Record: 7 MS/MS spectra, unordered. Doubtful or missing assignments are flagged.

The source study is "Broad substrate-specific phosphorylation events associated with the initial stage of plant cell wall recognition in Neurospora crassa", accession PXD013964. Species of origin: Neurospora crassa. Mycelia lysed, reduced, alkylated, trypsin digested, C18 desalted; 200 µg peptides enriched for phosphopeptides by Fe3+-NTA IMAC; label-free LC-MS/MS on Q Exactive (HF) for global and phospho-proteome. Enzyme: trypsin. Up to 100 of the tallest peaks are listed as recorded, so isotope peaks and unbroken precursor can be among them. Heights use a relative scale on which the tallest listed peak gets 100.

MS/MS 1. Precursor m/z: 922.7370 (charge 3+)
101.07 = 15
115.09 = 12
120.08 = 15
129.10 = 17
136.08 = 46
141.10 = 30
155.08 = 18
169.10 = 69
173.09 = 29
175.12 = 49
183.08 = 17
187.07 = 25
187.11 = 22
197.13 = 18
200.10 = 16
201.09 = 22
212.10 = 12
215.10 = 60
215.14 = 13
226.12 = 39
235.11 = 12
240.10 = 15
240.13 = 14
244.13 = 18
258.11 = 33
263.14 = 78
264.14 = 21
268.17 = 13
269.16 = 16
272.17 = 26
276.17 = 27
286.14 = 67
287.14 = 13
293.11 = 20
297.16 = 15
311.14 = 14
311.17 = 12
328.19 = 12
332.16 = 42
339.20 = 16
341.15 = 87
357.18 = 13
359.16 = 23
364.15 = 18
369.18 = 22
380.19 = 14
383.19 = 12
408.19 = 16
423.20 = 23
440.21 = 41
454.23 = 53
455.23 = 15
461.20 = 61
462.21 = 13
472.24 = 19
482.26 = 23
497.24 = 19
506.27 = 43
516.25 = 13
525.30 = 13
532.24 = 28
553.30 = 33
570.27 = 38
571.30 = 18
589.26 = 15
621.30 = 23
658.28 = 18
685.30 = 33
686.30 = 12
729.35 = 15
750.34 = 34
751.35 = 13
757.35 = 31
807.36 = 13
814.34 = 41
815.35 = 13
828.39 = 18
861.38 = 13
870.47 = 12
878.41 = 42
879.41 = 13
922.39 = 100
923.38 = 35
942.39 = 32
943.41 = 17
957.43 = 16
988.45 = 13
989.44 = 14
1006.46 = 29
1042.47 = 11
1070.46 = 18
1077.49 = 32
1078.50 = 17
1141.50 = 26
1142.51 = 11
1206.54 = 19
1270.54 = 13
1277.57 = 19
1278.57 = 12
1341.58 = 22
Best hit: VDAATLPAYEAGS[+79.9663]VAEAQQEDFM[+15.9949]TR - 65%; or VDAAT[+79.9663]LPAYEAGSVAEAQQEDFM[+15.9949]TR - 20%; or VDAATLPAY[+79.9663]EAGSVAEAQQEDFM[+15.9949]TR - 10%
Positional isomers that this scan does not fully resolve.
Source protein: Amino acid permease NAAP1 (pmg, Q1K4N1)
Explained peaks for the first candidate: imm(Q) = 101.07, imm(F) = 120.08, imm(Y) = 136.08, y1 = 175.12, a2 = 187.11, y3++ = 212.10, b2 = 215.10, int AAT-H2O = 226.12, int AAT = 244.13, int DAA = 258.11, y2 = 276.17, b3 = 286.14, b3 isotope = 287.14, int PAY = 332.16, b4 = 357.18, int DAAT = 359.16, int AYE = 364.15, y3 = 423.20, b5-H2O = 440.21, int PAYE = 461.20, int PAYE isotope = 462.21, y4-CH4SO = 506.27, int PAYEA = 532.24, b6-H2O = 553.30, y4 = 570.27, b6 = 571.30, int PAYEAG = 589.26, y5-CH4SO = 621.30, y5 = 685.30, y5 isotope = 686.30, y6-CH4SO = 750.34, y6-CH4SO isotope = 751.35, y6 = 814.34, y7 = 942.39, y8-CH4SO = 1006.46, y8 = 1070.46, y9-CH4SO = 1077.49, y9-CH4SO isotope = 1078.50, y9 = 1141.50, y9 isotope = 1142.51, y10-CH4SO = 1206.54, y10 = 1270.54, y11-CH4SO = 1277.57, y11-CH4SO isotope = 1278.57, y11 = 1341.58

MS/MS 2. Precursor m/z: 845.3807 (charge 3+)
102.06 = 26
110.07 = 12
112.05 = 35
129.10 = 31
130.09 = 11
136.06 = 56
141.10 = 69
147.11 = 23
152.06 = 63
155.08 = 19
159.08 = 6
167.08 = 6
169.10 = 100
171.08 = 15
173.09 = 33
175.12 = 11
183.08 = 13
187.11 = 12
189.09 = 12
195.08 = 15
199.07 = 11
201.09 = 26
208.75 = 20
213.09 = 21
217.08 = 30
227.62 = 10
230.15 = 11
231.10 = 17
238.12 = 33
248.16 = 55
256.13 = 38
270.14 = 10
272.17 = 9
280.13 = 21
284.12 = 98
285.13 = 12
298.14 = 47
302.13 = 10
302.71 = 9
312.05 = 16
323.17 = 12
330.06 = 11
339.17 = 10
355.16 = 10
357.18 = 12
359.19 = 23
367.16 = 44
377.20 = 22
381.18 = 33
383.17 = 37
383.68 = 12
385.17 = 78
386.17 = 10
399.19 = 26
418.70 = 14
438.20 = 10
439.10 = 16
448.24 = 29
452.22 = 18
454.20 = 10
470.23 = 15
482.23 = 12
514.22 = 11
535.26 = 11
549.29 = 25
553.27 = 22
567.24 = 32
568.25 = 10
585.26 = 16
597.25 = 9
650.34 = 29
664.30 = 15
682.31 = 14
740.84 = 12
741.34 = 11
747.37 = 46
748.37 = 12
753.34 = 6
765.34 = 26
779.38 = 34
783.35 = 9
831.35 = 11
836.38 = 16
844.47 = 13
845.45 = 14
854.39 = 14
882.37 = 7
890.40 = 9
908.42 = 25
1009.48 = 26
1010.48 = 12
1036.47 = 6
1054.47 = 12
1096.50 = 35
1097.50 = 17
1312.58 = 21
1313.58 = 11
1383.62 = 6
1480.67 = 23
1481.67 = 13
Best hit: [-17.0265]-QATTAPEPEPADLC[+57.0215]RTQQT[+79.9663]QTK - 75%; or [-17.0265]-QATTAPEPEPADLC[+57.0215]RT[+79.9663]QQTQTK - 15%
Positional isomers that this scan does not fully resolve.
Source protein: L-dopachrome isomerase (NCU00380, Q7RYS9)
Explained peaks for the first candidate: imm(E) = 102.06, y1-H2O = 129.10, y1-NH3 = 130.09, y1 = 147.11, a2 = 155.08, b2 = 183.08, y2-H2O = 230.15, y2 = 248.16, a3 = 256.13, int TAP = 270.14, int APE-H2O = 280.13, b3 = 284.12, b3 isotope = 285.13, int APE = 298.14, a4 = 357.18, y3-NH3 = 359.19, b4-H2O = 367.16, b4 = 385.17, b4 isotope = 386.17, int TAPE = 399.19, b5-H2O = 438.20, b6-H2O = 535.26, b6 = 553.27, b7-H2O = 664.30, b7 = 682.31, y12++ = 765.34

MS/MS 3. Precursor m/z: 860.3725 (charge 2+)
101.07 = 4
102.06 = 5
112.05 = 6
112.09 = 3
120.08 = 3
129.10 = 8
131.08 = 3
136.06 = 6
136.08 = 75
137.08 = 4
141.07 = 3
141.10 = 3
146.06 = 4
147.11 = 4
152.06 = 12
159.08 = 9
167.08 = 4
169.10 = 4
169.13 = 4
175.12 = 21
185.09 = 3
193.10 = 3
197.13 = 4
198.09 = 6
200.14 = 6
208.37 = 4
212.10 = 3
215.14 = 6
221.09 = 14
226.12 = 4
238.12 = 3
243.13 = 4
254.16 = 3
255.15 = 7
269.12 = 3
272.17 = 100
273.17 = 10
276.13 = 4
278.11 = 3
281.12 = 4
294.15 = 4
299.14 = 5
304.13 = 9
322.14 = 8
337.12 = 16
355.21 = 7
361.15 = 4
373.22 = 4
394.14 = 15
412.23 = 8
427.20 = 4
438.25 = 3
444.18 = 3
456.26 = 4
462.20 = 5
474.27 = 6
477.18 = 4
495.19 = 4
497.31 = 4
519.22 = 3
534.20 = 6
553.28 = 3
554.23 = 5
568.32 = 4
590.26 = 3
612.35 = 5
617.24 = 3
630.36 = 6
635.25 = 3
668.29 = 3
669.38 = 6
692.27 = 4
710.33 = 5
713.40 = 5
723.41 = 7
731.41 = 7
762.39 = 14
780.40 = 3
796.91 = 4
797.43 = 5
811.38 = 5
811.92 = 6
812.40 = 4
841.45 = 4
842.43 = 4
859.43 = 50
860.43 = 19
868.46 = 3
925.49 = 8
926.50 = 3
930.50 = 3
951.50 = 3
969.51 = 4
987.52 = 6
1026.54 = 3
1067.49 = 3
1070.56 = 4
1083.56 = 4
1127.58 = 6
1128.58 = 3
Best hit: [+42.0106]-MYGTGTGAQTGVTT[+79.9663]PR - 75%; or [+42.0106]-MYGTGT[+79.9663]GAQTGVTTPR - 20%
Positional isomers that this scan does not fully resolve.
Source protein: Fatty acid synthase subunit beta (cel-2, V5IMJ4)
Explained peaks for the first candidate: imm(Q) = 101.07, imm(R-NH3) = 112.09, int GT-CO = 131.08, imm(Y) = 136.08, imm(Y) isotope = 137.08, int GT-H2O = 141.07, a1 = 146.06, int GT = 159.08, y1 = 175.12, int YG-CO = 193.10, int YG = 221.09, y2-H2O = 254.16, y2-NH3 = 255.15, y2 = 272.17, y2 isotope = 273.17, int YGT-H2O = 304.13, int YGT = 322.14, b2 = 337.12, y3-H3PO4 = 355.21, b3 = 394.14, y4-H3PO4 = 456.26, b4-H2O = 477.18, b4 = 495.19, b5-H2O = 534.20, y4 = 554.23, y6-H3PO4 = 612.35, b6-H2O = 635.25, b7-H2O = 692.27, y6 = 710.33, y7-H3PO4 = 713.40, y7 = 811.38, y8-H3PO4 = 841.45, y10-H3PO4 = 969.51, y10 = 1067.49, y11-H3PO4 = 1070.56, y12-H3PO4 = 1127.58, y12-H3PO4 isotope = 1128.58

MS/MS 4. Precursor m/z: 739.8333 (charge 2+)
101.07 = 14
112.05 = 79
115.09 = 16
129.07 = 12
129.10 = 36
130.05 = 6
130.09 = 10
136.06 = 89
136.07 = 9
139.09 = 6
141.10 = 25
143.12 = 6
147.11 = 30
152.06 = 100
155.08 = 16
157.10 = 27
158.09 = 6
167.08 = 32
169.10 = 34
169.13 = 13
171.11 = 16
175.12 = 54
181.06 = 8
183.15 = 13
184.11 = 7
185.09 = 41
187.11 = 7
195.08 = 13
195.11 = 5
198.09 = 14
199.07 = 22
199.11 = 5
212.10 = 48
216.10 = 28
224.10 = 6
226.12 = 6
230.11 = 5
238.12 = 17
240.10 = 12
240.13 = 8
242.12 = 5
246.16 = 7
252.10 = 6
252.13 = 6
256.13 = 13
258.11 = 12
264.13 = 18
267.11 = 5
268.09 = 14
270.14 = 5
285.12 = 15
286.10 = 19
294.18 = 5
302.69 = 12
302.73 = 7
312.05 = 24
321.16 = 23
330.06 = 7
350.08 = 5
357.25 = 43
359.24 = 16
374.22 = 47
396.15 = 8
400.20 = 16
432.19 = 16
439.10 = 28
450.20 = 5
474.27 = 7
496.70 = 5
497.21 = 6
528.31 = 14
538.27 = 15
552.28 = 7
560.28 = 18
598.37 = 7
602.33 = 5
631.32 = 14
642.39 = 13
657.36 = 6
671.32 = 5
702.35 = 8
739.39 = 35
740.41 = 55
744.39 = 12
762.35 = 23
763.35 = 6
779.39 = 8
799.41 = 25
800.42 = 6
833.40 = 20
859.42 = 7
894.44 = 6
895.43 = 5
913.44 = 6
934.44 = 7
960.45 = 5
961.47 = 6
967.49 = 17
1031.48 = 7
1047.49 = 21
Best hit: [+42.0106]-SSSQSTDSEGNPLK - 90%
Source protein: CENP-V/GFA domain-containing protein (NCU04342, Q7RX34)
Order not fixed by the main ion series: S2-Q4, S5-T6, G10-N11, P12-L13
Explained peaks: imm(Q) = 101.07, y1-H2O = 129.10, b1 = 130.05, y1-NH3 = 130.09, y1 = 147.11, b2-H2O = 199.07, b3-H2O = 286.10, y3 = 357.25, y5 = 528.31, y6 = 657.36, y7 = 744.39, y8 = 859.42, y10 = 1047.49

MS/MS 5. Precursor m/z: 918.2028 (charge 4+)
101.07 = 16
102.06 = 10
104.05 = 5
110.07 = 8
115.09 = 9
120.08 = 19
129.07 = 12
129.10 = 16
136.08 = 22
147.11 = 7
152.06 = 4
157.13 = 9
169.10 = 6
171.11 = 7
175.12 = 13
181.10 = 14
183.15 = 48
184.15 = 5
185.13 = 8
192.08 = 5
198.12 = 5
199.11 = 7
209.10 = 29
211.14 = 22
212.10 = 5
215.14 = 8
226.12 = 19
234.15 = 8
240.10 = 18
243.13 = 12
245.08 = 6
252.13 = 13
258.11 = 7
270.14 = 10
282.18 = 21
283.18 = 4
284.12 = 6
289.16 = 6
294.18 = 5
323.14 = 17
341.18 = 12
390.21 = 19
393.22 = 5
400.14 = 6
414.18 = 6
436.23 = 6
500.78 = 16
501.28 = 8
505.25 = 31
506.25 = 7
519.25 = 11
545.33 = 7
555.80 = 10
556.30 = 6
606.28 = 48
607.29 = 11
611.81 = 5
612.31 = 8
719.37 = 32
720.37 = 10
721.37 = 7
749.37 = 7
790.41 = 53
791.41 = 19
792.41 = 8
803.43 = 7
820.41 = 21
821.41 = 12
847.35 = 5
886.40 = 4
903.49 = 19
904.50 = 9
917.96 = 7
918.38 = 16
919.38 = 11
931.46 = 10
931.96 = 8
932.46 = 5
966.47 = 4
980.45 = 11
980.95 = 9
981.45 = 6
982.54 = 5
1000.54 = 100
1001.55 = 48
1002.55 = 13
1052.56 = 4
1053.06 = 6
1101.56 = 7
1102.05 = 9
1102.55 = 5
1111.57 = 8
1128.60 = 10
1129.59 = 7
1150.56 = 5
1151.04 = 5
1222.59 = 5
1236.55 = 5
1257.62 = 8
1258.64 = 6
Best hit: AHNLS[+79.9663]PFAPQPSRVS[+79.9663]PLPTAALEQPIALSETGGR - 85%; or AHNLS[+79.9663]PFAPQPS[+79.9663]RVSPLPTAALEQPIALSETGGR - 15%
Positional isomers that this scan does not fully resolve.
Source protein: Uncharacterized protein (NCU05265, Q7S8C0)
Order not fixed by the main ion series: A1-H2, S5-F7, A8-L17, P18-E23
Explained peaks for the first candidate: imm(Q) = 101.07, imm(E) = 102.06, imm(H) = 110.07, imm(F) = 120.08, int AL-CO = 157.13, int AP = 169.10, int PT-CO = 171.11, y1 = 175.12, int PT-H2O = 181.10, int PL-CO = 183.15, int PL-CO isotope = 184.15, int AL = 185.13, int PQ-CO = 198.12, int PT = 199.11, b2 = 209.10, int PL = 211.14, int LE-CO = 215.14, int PQ = 226.12, int EQ-H2O = 240.10, int LE = 243.13, int PTA-H2O = 252.13, int EQ = 258.11, int PTA = 270.14, int PIA = 282.18, int PIA isotope = 283.18, y3 = 289.16, b3 = 323.14, int PTAA = 341.18, y4 = 390.21, b4 = 436.23, y10++ = 500.78, y10++ isotope = 501.28, b5-H3PO4 = 505.25, b5-H3PO4 isotope = 506.25, y5 = 519.25, y11-H2O++ = 555.80, y11-H2O++ isotope = 556.30, y6 = 606.28, y6 isotope = 607.29, y7 = 719.37, y7 isotope = 720.37, y7 2nd isotope = 721.37, b7-H3PO4 = 749.37, y8 = 790.41, y8 isotope = 791.41, y8 2nd isotope = 792.41, b8-H3PO4 = 820.41, b8-H3PO4 isotope = 821.41, b7 = 847.35, y9 = 903.49, y9 isotope = 904.50, b17-H3PO4++ = 931.46, b17-H3PO4++ isotope = 931.96, b17-H3PO4++ 2nd isotope = 932.46, b17++ = 980.45, b17++ isotope = 980.95, b17++ 2nd isotope = 981.45, y10-H2O = 982.54, y10 = 1000.54, y10 isotope = 1001.55, y10 2nd isotope = 1002.55, b21-H3PO4++ = 1101.56, y11-NH3 = 1111.57, y11 = 1128.60, y11 isotope = 1129.59

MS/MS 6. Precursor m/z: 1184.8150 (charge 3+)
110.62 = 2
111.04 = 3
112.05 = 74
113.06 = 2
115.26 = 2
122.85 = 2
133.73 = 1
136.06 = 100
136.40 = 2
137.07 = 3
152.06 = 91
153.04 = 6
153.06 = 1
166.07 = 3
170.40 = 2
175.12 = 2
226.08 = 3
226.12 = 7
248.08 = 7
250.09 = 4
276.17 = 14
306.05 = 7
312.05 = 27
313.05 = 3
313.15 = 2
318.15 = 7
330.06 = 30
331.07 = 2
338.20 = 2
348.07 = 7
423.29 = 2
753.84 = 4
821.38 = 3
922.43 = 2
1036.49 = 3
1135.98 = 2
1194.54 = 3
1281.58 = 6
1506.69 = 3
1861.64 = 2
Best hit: SSTDSEAGAGSEKES[+79.9663]PSEETPQSSANTGSQSADTR - 20%; or S[+79.9663]STDSEAGAGSEKESPSEETPQSSANTGSQSADTR - 10%; or SSTDSEAGAGSEKESPSEET[+79.9663]PQSSANTGSQSADTR - 10%; or SSTDS[+79.9663]EAGAGSEKESPSEETPQSSANTGSQSADTR - 5%
Positional isomers that this scan does not fully resolve.
Explained peaks for the first candidate: y1 = 175.12, y2 = 276.17, y15++ = 753.84, y8 = 821.38, y9 = 922.43, y10 = 1036.49, y12 = 1194.54, y13 = 1281.58, y15 = 1506.69

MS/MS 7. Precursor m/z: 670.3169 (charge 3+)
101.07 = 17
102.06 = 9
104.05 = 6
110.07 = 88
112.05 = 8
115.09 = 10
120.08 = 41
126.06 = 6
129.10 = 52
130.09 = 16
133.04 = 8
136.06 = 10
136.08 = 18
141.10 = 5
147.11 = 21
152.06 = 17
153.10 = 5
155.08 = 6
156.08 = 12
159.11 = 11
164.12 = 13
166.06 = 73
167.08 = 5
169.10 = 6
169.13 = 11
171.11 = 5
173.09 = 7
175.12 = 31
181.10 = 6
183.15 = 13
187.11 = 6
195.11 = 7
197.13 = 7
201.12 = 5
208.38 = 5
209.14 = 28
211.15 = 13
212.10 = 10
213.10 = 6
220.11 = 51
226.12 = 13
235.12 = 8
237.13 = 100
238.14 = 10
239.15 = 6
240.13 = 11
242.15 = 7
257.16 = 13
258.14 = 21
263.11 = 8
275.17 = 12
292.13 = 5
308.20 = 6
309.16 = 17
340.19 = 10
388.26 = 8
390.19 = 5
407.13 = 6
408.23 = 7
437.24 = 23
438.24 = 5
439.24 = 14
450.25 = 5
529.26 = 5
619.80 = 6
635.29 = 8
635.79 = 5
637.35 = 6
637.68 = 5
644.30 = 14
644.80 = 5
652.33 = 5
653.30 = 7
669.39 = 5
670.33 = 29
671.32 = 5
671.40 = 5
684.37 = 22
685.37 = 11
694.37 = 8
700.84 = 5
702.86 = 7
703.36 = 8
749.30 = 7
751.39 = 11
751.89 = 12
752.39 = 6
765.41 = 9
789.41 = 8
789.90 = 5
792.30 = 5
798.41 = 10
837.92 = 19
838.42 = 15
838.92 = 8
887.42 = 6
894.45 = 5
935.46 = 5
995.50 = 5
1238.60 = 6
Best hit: VHPPLEPS[+79.9663]HESTTEIQK - 70%; or VHPPLEPSHES[+79.9663]TTEIQK - 10%
Positional isomers that this scan does not fully resolve.
Explained peaks for the first candidate: imm(Q) = 101.07, imm(E) = 102.06, imm(H) = 110.07, y1-H2O = 129.10, y1-NH3 = 130.09, y1 = 147.11, a2 = 209.14, b2 = 237.13, b2 isotope = 238.14, y2-H2O = 257.16, y2-NH3 = 258.14, y2 = 275.17, int PPL = 308.20, int PLE = 340.19, y3 = 388.26, int PPLE = 437.24, int PPLE isotope = 438.24, y11-H3PO4++ = 619.80, y7-NH3 = 789.41, y15-H3PO4++ = 837.92, y15-H3PO4++ isotope = 838.42, y15-H3PO4++ 2nd isotope = 838.92, y8 = 935.46, y11-H3PO4 = 1238.60